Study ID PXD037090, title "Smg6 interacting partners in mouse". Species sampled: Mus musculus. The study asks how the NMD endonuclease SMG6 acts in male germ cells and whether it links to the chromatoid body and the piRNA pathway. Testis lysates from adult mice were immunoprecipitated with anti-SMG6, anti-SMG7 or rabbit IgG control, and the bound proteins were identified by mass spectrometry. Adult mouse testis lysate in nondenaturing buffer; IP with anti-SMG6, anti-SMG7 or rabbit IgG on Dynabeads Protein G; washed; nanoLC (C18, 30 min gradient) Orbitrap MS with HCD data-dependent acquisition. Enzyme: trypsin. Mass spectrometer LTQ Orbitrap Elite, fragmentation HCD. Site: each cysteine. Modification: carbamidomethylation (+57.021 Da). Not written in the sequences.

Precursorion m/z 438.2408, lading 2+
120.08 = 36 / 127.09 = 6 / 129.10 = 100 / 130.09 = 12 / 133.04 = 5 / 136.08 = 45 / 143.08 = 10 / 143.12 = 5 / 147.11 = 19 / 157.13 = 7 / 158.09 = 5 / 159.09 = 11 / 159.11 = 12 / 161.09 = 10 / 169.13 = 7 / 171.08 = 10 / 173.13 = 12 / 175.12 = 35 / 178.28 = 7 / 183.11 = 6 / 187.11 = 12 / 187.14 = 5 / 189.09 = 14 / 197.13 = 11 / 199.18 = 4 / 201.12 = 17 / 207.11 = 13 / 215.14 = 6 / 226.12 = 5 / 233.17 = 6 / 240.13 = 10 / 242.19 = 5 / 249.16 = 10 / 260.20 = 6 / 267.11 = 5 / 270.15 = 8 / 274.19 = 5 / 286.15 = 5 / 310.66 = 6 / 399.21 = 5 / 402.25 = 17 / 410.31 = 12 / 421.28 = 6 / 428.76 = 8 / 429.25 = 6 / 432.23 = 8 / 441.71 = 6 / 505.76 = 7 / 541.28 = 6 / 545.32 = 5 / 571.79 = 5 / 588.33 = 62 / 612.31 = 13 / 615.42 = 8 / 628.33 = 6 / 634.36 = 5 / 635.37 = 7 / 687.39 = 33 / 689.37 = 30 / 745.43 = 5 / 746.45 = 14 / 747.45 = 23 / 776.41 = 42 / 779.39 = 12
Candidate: VSGSLAWR
Confidence in the match: 0.80
Competing matches: STVWQVR - 0.10
Precursor neutral mass: 874.467 Da
Annotation (first sequence): y1 175.12 | y3 432.23 | y4 545.32 | y6 689.37 | y7 776.41 | b2 187.11 | y1-NH3 158.09 | b3-H2O 226.12 | a2 159.11 | immonium W 159.09